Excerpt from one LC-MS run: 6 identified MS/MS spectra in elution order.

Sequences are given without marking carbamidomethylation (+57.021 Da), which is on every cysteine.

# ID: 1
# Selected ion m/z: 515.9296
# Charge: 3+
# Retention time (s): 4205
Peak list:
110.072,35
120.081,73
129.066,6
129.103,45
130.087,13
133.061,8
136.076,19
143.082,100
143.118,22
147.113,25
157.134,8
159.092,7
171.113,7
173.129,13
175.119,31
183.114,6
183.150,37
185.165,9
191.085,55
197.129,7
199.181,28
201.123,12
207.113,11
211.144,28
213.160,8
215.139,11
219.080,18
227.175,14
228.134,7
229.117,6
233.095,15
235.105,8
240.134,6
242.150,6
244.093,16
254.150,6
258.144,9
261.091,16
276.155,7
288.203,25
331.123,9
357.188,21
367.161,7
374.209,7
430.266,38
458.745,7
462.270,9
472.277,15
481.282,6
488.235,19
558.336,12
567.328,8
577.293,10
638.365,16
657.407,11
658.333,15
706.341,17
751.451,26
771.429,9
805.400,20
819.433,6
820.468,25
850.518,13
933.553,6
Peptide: SMFSDQVLAHPSVK
Posterior probability: 0.99
Fragment matches: 110.07 -> imm(H), 120.08 -> imm(F), 129.10 -> y_1-H2O, 130.09 -> y_1-NH3, 147.11 -> y_1, 191.09 -> a_2, 219.08 -> b_2, 331.12 -> SDQ internal, 430.27 -> y_4, 481.28 -> y_9-NH3(2+), 567.33 -> y_5, 638.37 -> y_6, 751.45 -> y_7, 850.52 -> y_8

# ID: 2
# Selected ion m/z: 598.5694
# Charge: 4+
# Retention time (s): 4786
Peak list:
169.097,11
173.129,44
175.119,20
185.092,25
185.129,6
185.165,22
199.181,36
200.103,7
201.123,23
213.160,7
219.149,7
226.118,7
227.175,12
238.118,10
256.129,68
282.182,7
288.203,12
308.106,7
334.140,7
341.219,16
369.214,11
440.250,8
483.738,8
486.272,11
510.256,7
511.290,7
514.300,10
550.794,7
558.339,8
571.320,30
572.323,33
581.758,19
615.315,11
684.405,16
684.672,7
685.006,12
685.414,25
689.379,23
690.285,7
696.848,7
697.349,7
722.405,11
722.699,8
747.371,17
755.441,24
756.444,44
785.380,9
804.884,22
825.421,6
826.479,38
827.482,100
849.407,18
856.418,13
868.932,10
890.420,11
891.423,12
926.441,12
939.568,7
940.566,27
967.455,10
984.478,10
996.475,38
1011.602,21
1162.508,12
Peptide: LILSLDKDTYEETGLQGRPSR
Posterior probability: 0.99
Fragment matches: 175.12 -> y_1, 199.18 -> a_2, 227.18 -> b_2, 486.27 -> y_9(2+), 550.79 -> y_10(2+), 572.32 -> y_5, 615.32 -> y_11(2+), 684.67 -> y_18(3+), 685.01 -> y_18(3+) 13C, 696.85 -> y_12(2+), 697.35 -> y_12(2+) 13C, 747.37 -> y_13(2+), 804.88 -> y_14(2+), 868.93 -> y_15(2+), 926.44 -> y_16(2+)

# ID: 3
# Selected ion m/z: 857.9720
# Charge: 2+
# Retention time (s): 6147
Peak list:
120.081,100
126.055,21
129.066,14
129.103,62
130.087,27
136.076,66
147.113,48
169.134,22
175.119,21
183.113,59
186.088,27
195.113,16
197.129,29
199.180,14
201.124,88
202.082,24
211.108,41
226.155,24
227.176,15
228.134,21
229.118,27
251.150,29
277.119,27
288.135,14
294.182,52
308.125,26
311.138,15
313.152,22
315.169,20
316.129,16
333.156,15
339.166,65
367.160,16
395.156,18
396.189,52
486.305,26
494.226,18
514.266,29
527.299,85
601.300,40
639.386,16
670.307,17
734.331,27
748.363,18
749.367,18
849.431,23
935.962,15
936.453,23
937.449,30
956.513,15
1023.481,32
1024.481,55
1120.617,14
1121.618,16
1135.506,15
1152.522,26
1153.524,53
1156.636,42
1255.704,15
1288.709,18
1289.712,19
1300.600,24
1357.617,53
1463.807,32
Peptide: STLSAVSLNNLEPITR
Posterior probability: 0.85
Could also be: SLTSAVSLNNLEPITR - 0.05
Fragment matches, assuming the first: 175.12 -> y_1, 486.31 -> y_4, 956.51 -> y_8, 1156.64 -> y_10, 1255.70 -> y_11

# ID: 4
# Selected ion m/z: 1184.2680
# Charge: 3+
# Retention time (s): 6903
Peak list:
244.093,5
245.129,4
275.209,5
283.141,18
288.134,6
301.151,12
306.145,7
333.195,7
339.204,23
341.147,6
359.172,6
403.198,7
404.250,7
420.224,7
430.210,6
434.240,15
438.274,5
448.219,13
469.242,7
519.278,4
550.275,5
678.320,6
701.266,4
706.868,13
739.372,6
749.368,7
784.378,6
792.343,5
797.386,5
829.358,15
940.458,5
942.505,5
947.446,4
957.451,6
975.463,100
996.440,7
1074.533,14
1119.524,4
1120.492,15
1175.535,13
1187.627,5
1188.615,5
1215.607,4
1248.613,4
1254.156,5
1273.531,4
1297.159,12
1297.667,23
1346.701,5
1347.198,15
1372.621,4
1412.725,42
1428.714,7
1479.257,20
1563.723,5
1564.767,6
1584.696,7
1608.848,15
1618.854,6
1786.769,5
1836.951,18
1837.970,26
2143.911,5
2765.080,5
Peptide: AASAFFTYVSLNQEGKPMPVPQLVPETEDEKK
Posterior probability: 0.90
Fragment matches: 275.21 -> y_2, 283.14 -> b_4-H2O, 288.13 -> SAF-H2O internal, 301.15 -> b_4, 306.15 -> SAF internal, 339.20 -> PQL internal, 404.25 -> y_3, 420.22 -> a_5, 430.21 -> b_5-H2O, 438.27 -> VPQL internal, 448.22 -> b_5, 519.28 -> y_4, 678.32 -> b_7-H2O, 701.27 -> PETEDE internal, 706.87 -> y_12(2+), 749.37 -> y_6, 940.46 -> b_9-H2O, 957.45 -> y_8-H2O, 975.46 -> y_8, 1074.53 -> y_9, 1187.63 -> y_10, 1297.16 -> y_23(2+), 1297.67 -> y_11-H2O, 1346.70 -> y_24(2+), 1347.20 -> y_24(2+) 13C, 1412.73 -> y_12, 1608.85 -> y_14, 1836.95 -> y_16, 1837.97 -> y_16 13C

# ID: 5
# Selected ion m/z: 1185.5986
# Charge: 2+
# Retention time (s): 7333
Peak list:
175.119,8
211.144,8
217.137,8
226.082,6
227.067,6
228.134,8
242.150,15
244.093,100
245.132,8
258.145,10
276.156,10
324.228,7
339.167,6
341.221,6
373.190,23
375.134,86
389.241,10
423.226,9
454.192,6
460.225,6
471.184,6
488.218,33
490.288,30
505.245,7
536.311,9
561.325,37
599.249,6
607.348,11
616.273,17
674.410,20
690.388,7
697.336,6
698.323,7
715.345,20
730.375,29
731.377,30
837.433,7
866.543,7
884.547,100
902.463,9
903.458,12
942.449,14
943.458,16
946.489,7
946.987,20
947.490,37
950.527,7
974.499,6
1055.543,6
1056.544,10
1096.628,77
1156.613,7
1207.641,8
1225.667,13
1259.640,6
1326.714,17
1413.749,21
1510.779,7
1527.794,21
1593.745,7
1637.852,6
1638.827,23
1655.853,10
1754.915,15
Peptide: DQMLQVQNSTEPDPLLATLEK
Posterior probability: 0.99
Fragment matches: 211.14 -> PL internal, 217.14 -> ML-CO internal, 226.08 -> b_2-H2O, 227.07 -> b_2-NH3, 228.13 -> QV internal, 242.15 -> LQ internal, 244.09 -> b_2, 245.13 -> ML internal, 258.15 -> y_2-H2O, 276.16 -> y_2, 324.23 -> PLL internal, 341.22 -> LQV internal, 373.19 -> QML internal, 375.13 -> b_3, 389.24 -> y_3, 423.23 -> PDPL internal, 460.23 -> a_4, 488.22 -> b_4, 490.29 -> y_4, 536.31 -> PDPLL internal, 561.33 -> y_5, 599.25 -> b_5-NH3, 607.35 -> PDPLLA internal, 616.27 -> b_5, 674.41 -> y_6, 697.34 -> b_6-H2O, 698.32 -> b_6-NH3, 715.35 -> b_6, 866.54 -> y_8-H2O, 884.55 -> y_8, 1055.54 -> y_19-NH3(2+), 1096.63 -> y_10, 1225.67 -> y_11, 1326.71 -> y_12, 1413.75 -> y_13, 1510.78 -> y_14-NH3, 1527.79 -> y_14, 1637.85 -> y_15-H2O, 1638.83 -> y_15-NH3, 1655.85 -> y_15, 1754.92 -> y_16

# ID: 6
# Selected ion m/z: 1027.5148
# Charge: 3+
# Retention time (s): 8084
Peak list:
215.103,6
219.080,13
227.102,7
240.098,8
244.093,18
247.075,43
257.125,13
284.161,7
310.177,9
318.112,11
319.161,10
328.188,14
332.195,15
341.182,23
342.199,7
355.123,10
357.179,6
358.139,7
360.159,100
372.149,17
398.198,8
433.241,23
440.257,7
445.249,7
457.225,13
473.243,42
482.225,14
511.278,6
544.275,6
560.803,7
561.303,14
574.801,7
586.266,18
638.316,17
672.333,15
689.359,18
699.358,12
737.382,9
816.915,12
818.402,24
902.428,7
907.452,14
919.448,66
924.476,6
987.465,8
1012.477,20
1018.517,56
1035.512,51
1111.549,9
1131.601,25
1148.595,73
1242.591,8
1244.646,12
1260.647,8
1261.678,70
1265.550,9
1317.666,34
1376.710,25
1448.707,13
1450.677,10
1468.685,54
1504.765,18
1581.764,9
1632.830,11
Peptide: [Acetyl]-ATIEEIAHQIIDQQMGEIVTEQQTGQK
Posterior probability: 0.99
Fragment matches: 215.10 -> b_2, 244.09 -> DQ internal, 257.13 -> QQ internal, 310.18 -> b_3-H2O, 318.11 -> MGE internal, 328.19 -> b_3, 332.20 -> y_3, 357.18 -> IDQ internal, 372.15 -> DQQ internal, 433.24 -> y_4, 457.23 -> b_4, 544.28 -> y_5-NH3, 561.30 -> y_5, 574.80 -> b_10(2+), 672.33 -> y_6-NH3, 689.36 -> y_6, 699.36 -> b_6, 816.92 -> b_14(2+), 818.40 -> y_7, 902.43 -> y_8-NH3, 907.45 -> b_8, 919.45 -> y_8, 1018.52 -> y_9, 1035.51 -> b_9, 1131.60 -> y_10, 1148.60 -> b_10, 1244.65 -> b_11-NH3, 1260.65 -> y_11, 1261.68 -> b_11, 1317.67 -> y_12, 1376.71 -> b_12, 1448.71 -> y_13, 1504.77 -> b_13, 1632.83 -> b_14

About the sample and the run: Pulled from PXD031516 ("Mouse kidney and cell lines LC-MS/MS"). The sample material stems from Mus musculus. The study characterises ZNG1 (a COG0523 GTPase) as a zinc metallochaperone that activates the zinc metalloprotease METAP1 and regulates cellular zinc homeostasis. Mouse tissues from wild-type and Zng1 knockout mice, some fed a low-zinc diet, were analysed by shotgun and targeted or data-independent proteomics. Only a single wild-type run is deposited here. Sample details: genotype: wild type. Digest: trypsin. Spectra were acquired by HCD fragmentation.